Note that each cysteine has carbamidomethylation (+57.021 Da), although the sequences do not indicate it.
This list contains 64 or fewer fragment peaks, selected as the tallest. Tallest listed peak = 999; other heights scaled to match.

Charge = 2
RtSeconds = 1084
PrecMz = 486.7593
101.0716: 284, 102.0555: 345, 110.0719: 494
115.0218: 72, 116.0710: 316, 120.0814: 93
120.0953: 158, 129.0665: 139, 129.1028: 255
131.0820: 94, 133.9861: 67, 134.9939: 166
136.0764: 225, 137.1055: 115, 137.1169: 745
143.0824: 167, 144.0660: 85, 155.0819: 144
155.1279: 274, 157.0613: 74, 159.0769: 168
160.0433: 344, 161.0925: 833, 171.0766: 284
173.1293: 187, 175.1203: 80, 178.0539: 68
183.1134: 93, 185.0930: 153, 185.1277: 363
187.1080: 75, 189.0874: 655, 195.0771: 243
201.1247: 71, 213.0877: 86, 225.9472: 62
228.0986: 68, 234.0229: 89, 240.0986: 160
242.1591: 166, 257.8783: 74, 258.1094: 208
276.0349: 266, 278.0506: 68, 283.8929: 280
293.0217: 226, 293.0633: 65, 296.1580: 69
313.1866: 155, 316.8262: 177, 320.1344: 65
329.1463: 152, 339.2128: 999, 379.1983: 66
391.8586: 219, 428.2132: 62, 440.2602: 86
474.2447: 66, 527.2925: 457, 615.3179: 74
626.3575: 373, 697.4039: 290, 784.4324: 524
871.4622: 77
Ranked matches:
- TSSAVSTPSK[Label:13C(6)15N(2)] (confidence 99%)
Elemental formula: C33[13C]6H69N9[15N]2O17 | Error: +2.6 ppm | Explained intensity: 45% | Backbone bonds with an ion: 9 of 9 | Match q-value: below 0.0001 | Measured neutral mass: 971.504 Da
Fragment assignments:
- 137.12: y1-H2O
- 155.13: y1
- 161.09: a2
- 171.08: b2-H2O
- 189.09: b2
- 242.16: y2
- 258.11: b3-H2O
- 329.15: b4-H2O
- 339.21: y3
- 428.21: b5-H2O
- 440.26: y4
- 527.29: y5
- 626.36: y6
- 697.40: y7
- 784.43: y8
- 871.46: y9

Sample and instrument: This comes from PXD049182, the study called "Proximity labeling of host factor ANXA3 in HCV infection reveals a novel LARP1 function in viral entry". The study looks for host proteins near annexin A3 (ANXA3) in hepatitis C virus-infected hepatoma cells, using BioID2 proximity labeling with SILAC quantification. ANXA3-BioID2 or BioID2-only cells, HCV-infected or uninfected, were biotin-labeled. Sample details: organism: Homo sapiens; hepatitis C virus; strain: Huh7.5; material: cell lysate streptavidin pull-down; extract: biotinylated proteins, streptavidin enrichment, in-gel trypsin digest. The digestion used trypsin. Acquired on Q Exactive with HCD.